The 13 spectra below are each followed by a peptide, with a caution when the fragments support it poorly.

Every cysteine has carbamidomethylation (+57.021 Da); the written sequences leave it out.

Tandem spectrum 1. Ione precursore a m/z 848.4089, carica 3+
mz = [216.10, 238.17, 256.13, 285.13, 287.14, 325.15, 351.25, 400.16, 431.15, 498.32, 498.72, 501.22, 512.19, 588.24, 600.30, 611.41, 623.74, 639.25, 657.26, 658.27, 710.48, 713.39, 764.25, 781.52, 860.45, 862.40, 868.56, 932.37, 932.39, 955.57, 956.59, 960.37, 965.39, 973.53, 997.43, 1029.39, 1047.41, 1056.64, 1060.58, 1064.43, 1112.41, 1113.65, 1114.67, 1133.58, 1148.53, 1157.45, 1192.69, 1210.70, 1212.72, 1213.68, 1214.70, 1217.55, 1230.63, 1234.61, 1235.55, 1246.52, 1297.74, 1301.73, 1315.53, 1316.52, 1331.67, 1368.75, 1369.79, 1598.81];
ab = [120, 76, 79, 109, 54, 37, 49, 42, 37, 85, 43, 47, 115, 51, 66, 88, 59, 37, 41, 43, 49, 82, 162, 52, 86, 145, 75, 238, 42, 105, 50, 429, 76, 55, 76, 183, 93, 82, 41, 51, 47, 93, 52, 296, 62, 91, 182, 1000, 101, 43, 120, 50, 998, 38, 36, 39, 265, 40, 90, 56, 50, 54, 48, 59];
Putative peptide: SM[+15.9949]AHS[+79.9663]PGPVSQASPGTSSAVLFLSK[+4.0251]
Chance of being right: 90%
Not ruled out: S[+79.9663]M[+15.9949]AHSPGPVSQASPGTSSAVLFLSK[+4.0251], probability 10%
Localization is not certain.
Theoretical neutral mass: 2542.2077 Da
Share of listed intensity explained: 59%
Taxon: Homo sapiens
Ion assignments (top candidate):
ion	m/z
internal-SQ	216.10
y2	238.17
internal-ASP	256.13
internal-SQA	287.14
y3	351.25
b8²⁺	431.15
y4	498.32
b5-H3PO4	512.19
b11²⁺	588.24
y5	611.41
b13-H2O²⁺	658.27
y6	710.48
b7	764.25
y7	781.52
b9-H3PO4	862.40
y8	868.56
a9	932.37
y9	955.57
b9	960.37
b10-H2O	1029.39
b10	1047.41
y10	1056.64
y11	1113.65
b12-H3PO4	1148.53
b11-H2O	1157.45
y12-H2O	1192.69
y12	1210.70
b13-H3PO4	1235.55
y13	1297.74
b13-H2O	1315.53
b13-NH3	1316.52
y14	1368.75

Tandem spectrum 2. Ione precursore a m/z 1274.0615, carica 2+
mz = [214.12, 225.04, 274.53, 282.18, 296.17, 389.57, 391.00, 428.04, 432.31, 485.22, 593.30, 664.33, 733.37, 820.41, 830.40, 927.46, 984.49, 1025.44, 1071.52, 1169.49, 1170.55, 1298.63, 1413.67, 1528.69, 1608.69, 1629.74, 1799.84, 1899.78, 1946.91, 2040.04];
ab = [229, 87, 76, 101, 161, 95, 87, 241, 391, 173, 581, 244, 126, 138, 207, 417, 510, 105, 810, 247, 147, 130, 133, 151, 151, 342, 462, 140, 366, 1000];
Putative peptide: NVMSAFGLTDDQVSGPPS[+79.9663]APAEDR[+6.0201]
Chance of being right: 99%
Theoretical neutral mass: 2546.1092 Da
Share of listed intensity explained: 71%
Taxon: Homo sapiens
Ion assignments:
ion	m/z
b2	214.12
y2	296.17
b5-H2O	485.22
y5	593.30
y6	664.33
y7-H3PO4	733.37
b8	820.41
y8-H3PO4	830.40
y9-H3PO4	927.46
y10-H3PO4	984.49
y9	1025.44
y11-H3PO4	1071.52
y11	1169.49
y13-H3PO4	1298.63
y14-H3PO4	1413.67
y15-H3PO4	1528.69
y15-H2O	1608.69
y16-H3PO4	1629.74
y18-H3PO4	1799.84
y19-H3PO4	1946.91

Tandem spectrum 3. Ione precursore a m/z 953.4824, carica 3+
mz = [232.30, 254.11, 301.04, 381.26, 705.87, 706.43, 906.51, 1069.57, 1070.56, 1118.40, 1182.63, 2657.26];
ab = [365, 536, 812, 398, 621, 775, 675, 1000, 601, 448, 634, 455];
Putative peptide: LPSPPGPQELLDS[+79.9663]PPALYAEPLDSLR[+6.0201]
Chance of being right: 30%
Not ruled out: LPS[+79.9663]PPGPQELLDSPPALYAEPLDSLR[+6.0201], probability 25%; none of these, probability 45%
Localization is not certain.
Ion assignments (top candidate):
ion	m/z
y3	381.26
y6	706.43
y8	906.51
y9	1069.57
y10	1182.63

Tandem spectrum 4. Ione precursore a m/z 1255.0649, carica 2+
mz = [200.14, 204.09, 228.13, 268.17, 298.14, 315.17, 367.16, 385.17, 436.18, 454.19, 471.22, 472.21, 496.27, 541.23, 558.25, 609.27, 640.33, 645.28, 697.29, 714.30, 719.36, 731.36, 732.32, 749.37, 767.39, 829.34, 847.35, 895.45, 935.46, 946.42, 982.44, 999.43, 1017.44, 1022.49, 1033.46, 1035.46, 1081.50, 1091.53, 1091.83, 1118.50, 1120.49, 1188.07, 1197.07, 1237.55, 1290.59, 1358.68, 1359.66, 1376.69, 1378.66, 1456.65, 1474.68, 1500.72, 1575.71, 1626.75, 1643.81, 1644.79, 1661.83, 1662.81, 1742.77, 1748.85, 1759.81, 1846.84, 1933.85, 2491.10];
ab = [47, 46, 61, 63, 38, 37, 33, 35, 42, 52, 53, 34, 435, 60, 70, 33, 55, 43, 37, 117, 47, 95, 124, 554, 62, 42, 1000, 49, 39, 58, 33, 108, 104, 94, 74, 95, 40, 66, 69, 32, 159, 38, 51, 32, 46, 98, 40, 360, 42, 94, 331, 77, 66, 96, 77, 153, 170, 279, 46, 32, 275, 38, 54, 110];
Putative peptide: QVSSSSSSPSTPSGLSSVPSS[+79.9663]PMSR[+6.0201]
Chance of being right: 90%
Not ruled out: QVSSSSSSPSTPSGLSSVPS[+79.9663]SPMSR[+6.0201], probability 5%
Localization is not certain.
Theoretical neutral mass: 2508.1147 Da
Share of listed intensity explained: 76%
Taxon: Homo sapiens
Ion assignments (top candidate):
ion	m/z
a2	200.14
b2	228.13
y2	268.17
b3-NH3	298.14
b3	315.17
b4-NH3	385.17
b5-H2O	471.22
b5-NH3	472.21
y4	496.27
b6-H2O	558.25
y13-H3PO4²⁺	640.33
b7-H2O	645.28
b8-H2O	732.32
y7-H3PO4	749.37
y7-H2O	829.34
y7	847.35
y9-H3PO4	935.46
y8	946.42
b11-H2O	1017.44
y10-H3PO4	1022.49
y9	1033.46
b11	1035.46
y10	1120.49
y12	1290.59
y14-H3PO4	1376.69
y14-H2O	1456.65
y14	1474.68
y15	1575.71
b18-H2O	1644.79
y17-H3PO4	1661.83
b18	1662.81
b19-NH3	1742.77
y18-H3PO4	1748.85
b19	1759.81
b20	1846.84
y19	1933.85

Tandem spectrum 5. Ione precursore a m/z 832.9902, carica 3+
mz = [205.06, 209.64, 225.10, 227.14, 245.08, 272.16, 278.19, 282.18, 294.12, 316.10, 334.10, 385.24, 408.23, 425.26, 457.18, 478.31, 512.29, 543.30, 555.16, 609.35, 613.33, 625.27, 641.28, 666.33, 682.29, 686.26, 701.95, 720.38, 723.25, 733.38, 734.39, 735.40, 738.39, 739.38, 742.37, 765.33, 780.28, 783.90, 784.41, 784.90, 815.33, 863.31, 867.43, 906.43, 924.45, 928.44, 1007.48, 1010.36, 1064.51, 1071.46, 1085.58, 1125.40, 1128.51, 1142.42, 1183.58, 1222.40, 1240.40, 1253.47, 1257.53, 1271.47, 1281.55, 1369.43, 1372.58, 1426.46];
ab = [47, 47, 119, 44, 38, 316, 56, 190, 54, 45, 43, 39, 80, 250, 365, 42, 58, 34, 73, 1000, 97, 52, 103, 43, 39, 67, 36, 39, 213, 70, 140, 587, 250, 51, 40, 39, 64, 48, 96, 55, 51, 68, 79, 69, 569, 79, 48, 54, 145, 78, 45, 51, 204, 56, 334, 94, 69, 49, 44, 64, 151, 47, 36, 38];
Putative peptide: HSS[+79.9663]YPAGTEDDEGM[+15.9949]GEEPSPFR[+6.0201]
Chance of being right: 90%
Not ruled out: HS[+79.9663]SYPAGTEDDEGM[+15.9949]GEEPSPFR[+6.0201], probability 10%
Localization is not certain.
Theoretical neutral mass: 2495.9520 Da
Share of listed intensity explained: 59%
Taxon: Homo sapiens
Ion assignments (top candidate):
ion	m/z
internal-GM[+15.9949]	205.06
b2	225.10
internal-ED	245.08
b3-H3PO4	294.12
internal-EGM[+15.9949]-H2O	316.10
internal-EGM[+15.9949]	334.10
y3-NH3	408.23
y3	425.26
b4-H3PO4	457.18
y4	512.29
b4	555.16
y5	609.35
b6-H3PO4	625.27
b7-H3PO4	682.29
y6-H2O	720.38
b6	723.25
y6	738.39
b7	780.28
b8-H2O	863.31
y7	867.43
y8-H2O	906.43
y8	924.45
b9	1010.36
y10-CH4SO	1064.51
b10	1125.40
y10	1128.51
b11-H3PO4	1142.42
b11-H2O	1222.40
b11	1240.40
y11	1257.53
b12-H3PO4	1271.47
b12	1369.43
y12	1372.58
b13	1426.46

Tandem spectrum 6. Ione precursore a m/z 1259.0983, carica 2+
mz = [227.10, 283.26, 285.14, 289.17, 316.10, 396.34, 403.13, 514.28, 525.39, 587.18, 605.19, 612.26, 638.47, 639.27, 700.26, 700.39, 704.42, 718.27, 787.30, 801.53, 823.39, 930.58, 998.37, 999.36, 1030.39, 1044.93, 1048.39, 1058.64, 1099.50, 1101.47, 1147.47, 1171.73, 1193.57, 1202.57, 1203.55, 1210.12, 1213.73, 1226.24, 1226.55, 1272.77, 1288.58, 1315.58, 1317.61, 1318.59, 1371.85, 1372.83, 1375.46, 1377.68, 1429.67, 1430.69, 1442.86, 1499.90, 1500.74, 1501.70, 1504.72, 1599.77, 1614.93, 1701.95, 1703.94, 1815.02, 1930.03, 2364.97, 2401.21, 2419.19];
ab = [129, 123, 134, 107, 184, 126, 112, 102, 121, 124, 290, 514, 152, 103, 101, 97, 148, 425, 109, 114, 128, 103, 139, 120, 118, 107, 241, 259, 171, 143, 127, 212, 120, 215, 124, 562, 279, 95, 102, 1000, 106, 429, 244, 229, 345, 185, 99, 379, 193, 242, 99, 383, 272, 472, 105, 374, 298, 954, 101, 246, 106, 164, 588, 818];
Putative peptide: S[+79.9663]MDSSDLSDGAVTLQEYLELK[+4.0251]K[+4.0251]
Chance of being right: 95%
Theoretical neutral mass: 2516.1845 Da
Share of listed intensity explained: 44%
Taxon: Homo sapiens
Ion assignments:
ion	m/z
y2	283.26
b3-H3PO4	316.10
y3	396.34
b4-H3PO4	403.13
y4	525.39
b6-H3PO4	605.19
y5	638.47
b7-H3PO4	718.27
y6	801.53
y7	930.58
b11-H3PO4	1048.39
y8	1058.64
b12-H3PO4	1147.47
y9	1171.73
parent-H3PO4²⁺	1210.12
y10	1272.77
y11	1371.85
y12	1442.86
y13	1499.90
y14	1614.93
y15	1701.95
y16	1815.02
y17	1930.03

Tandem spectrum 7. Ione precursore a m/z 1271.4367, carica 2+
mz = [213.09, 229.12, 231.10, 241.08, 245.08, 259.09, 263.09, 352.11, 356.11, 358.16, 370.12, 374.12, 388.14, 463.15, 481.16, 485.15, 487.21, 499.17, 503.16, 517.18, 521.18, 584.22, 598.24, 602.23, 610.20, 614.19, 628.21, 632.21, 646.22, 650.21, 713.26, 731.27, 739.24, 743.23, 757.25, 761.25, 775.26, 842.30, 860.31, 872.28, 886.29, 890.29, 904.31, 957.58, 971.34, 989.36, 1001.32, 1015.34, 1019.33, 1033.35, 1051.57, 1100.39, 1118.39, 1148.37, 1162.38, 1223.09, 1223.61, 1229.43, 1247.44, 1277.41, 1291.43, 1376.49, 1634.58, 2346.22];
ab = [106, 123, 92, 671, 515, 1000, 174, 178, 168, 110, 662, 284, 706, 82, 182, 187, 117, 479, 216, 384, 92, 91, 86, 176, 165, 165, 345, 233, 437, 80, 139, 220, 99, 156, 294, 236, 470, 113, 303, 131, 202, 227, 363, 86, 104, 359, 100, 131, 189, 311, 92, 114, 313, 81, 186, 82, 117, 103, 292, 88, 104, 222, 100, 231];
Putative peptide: GCK[+4.0251]EGY[+79.9663]PCQDGMCGY[+79.9663]CHHR[+6.0201]
Chance of being right: 55%
Not ruled out: none of these, probability 45%
Ion assignments:
ion	m/z
b8-NH3	1019.33

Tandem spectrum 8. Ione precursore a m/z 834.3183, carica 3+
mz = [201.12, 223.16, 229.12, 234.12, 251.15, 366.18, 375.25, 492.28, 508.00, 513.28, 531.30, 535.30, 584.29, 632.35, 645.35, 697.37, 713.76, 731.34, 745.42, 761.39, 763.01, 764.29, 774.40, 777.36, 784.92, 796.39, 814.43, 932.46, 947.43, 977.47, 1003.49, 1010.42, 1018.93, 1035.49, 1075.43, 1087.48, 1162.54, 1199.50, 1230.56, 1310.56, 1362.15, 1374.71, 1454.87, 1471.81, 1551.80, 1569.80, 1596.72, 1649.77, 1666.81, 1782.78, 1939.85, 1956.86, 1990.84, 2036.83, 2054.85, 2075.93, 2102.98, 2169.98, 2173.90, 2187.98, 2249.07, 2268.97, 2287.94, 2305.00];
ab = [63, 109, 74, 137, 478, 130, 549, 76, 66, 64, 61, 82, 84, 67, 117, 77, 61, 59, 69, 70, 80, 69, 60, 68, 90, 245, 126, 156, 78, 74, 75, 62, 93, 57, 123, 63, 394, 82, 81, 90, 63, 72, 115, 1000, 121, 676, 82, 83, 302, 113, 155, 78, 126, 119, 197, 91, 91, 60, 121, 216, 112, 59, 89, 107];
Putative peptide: no confident match

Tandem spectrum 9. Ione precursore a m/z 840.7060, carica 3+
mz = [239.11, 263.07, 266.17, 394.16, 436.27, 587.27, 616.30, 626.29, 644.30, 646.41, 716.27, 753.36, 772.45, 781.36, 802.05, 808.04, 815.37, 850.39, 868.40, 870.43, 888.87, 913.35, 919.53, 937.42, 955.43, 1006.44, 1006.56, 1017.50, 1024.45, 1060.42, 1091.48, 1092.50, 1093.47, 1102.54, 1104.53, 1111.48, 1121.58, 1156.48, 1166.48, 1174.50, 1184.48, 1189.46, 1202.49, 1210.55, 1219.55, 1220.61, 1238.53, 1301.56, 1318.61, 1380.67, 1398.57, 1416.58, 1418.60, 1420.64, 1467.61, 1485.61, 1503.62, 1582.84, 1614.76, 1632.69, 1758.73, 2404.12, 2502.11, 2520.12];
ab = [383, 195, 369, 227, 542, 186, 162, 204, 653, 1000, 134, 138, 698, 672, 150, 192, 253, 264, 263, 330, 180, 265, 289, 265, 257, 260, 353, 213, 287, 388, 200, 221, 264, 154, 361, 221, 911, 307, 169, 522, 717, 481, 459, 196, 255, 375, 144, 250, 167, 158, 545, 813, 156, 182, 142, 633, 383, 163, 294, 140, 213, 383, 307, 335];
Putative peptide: HTEYLHSSSCVDSFGS[+79.9663]PLGLDK[+4.0251]
Chance of being right: 99%
Theoretical neutral mass: 2519.0978 Da
Share of listed intensity explained: 67%
Taxon: Homo sapiens
Ion assignments:
ion	m/z
b2	239.11
y2	266.17
internal-TEY	394.16
y4	436.27
b5-H2O	626.29
b5	644.30
y6	646.41
y8-H3PO4	772.45
b6	781.36
b7-H2O	850.39
b7	868.40
y8	870.43
b16-H3PO4²⁺	888.87
y9-H3PO4	919.53
b8-H2O	937.42
b8	955.43
y10-H3PO4	1006.56
y9	1017.50
b9-H2O	1024.45
y10	1104.53
y11-H3PO4	1121.58
a10	1174.50
b10-H2O	1184.48
b10	1202.49
y11	1219.55
b11	1301.56
y12	1318.61
y13-H3PO4	1380.67
b12-H2O	1398.57
b12	1416.58
b13-H2O	1485.61
b13	1503.62
b14-H2O	1632.69
parent	2520.12

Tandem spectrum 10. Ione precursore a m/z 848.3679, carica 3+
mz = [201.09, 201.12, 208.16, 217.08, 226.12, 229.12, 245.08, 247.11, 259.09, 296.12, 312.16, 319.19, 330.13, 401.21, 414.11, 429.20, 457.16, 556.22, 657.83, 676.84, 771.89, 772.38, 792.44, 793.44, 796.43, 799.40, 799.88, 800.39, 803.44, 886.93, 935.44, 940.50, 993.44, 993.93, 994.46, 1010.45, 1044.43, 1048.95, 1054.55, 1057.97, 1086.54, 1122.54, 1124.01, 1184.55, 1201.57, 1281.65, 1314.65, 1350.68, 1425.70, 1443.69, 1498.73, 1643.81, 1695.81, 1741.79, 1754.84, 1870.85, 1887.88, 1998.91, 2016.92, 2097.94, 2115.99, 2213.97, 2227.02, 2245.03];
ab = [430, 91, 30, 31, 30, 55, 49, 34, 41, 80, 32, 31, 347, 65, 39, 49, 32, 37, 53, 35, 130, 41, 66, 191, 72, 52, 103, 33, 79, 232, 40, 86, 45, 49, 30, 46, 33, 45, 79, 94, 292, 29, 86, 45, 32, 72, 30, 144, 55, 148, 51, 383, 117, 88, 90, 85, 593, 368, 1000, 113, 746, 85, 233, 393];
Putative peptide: AEEVEDETVELDVS[+79.9663]DEEMAR[+6.0201]R[+6.0201]
Chance of being right: 90%
Theoretical neutral mass: 2542.0821 Da
Share of listed intensity explained: 65%
Taxon: Homo sapiens
Ion assignments:
ion	m/z
b2	201.09
internal-ED-CO	217.08
internal-EV	229.12
internal-ED	245.08
internal-EE	259.09
b3	330.13
a4	401.21
b4	429.20
y11-H3PO4²⁺	657.83
y13-H3PO4²⁺	771.89
y15-H3PO4²⁺	886.93
y16²⁺	993.44
y17-H2O²⁺	1048.95
y9-H3PO4	1086.54
y10-H3PO4	1201.57
y11-H3PO4	1314.65
y12-H3PO4	1443.69
y14-H3PO4	1643.81
y14	1741.79
y15	1870.85
y16-H3PO4	1887.88
y17-H3PO4	2016.92
y18-H3PO4	2115.99
y18	2213.97
y19-H3PO4	2245.03

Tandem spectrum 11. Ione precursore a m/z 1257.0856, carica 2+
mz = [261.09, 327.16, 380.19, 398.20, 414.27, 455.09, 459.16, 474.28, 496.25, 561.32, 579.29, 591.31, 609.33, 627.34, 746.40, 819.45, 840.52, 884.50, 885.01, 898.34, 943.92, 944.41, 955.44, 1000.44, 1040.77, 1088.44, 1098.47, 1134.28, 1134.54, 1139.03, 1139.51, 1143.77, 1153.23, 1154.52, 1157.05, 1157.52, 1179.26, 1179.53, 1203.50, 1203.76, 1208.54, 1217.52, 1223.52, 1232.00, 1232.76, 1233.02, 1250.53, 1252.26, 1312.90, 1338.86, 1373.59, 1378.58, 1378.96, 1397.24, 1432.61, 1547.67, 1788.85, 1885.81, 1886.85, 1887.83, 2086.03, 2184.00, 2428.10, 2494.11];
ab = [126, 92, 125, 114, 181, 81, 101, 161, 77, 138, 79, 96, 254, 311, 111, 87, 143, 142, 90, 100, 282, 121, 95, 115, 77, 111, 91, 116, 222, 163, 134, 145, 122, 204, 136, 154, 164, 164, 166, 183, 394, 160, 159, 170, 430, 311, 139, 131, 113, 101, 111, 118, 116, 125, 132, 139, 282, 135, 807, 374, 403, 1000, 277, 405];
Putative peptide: LSEPSLPIEDSQDLY[+79.9663]NASPEPK[+4.0251]
Chance of being right: 75%
Not ruled out: LSEPSLPIEDS[+79.9663]QDLYNASPEPK[+4.0251], probability 10%; none of these, probability 15%
Localization is not certain.
Taxon: Homo sapiens
Ion assignments (top candidate):
ion	m/z
y4	474.28
b5-H2O	496.25
y5	561.32
b6-H2O	609.33
b6	627.34
y7	746.40
b8-H2O	819.45
y16²⁺	943.92
y17²⁺	1000.44
y10	1217.52
y12	1432.61
y13	1547.67
y16	1886.85
y19	2184.00

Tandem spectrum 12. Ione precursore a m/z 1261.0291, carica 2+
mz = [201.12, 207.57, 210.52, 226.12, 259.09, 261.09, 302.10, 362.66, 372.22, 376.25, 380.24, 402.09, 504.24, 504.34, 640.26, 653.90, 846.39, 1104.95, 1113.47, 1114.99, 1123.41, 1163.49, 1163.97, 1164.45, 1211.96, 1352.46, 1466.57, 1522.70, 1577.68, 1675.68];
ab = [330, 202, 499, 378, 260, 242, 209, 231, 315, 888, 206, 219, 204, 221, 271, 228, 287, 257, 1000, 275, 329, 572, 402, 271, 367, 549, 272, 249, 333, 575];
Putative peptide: TSLSDLNDPIILSS[+79.9663]DDDDDNDR[+6.0201]
Chance of being right: 40%
Not ruled out: TSLSDLNDPIILS[+79.9663]SDDDDDNDR[+6.0201], probability 20%; none of these, probability 40%
Localization is not certain.
Ion assignments (top candidate):
ion	m/z
b5	504.24
y5	640.26
b8	846.39
y11	1352.46
y14-H3PO4	1577.68
y14	1675.68

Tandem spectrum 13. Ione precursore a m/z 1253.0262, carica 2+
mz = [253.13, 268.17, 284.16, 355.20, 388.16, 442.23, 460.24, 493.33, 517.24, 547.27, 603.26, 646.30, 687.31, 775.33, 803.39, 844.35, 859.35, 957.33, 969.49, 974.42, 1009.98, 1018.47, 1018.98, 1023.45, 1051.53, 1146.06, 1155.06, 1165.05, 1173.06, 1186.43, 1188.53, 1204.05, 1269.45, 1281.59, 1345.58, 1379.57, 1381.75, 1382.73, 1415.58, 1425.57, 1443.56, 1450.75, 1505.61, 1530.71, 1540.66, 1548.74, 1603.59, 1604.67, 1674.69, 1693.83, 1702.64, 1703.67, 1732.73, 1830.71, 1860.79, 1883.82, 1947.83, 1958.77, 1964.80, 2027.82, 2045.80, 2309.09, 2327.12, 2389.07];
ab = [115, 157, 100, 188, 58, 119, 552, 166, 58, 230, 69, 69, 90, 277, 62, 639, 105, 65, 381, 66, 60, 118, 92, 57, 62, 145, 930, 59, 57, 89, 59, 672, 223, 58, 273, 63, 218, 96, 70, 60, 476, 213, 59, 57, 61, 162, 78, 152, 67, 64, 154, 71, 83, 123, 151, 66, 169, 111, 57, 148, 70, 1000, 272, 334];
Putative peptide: unassigned

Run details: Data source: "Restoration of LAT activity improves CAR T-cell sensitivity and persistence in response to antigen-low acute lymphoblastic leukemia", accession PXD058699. Organism: Homo sapiens. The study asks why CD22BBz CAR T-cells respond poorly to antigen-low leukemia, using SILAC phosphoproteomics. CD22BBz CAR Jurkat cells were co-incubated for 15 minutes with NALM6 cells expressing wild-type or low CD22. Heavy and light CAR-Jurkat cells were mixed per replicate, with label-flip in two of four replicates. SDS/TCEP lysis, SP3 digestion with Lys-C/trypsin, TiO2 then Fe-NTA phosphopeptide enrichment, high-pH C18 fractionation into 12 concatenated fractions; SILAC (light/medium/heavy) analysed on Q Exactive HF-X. The proteins underwent trypsin digestion. Data were collected on Q Exactive HF-X. Note that fragments of known charge are reported as if singly charged.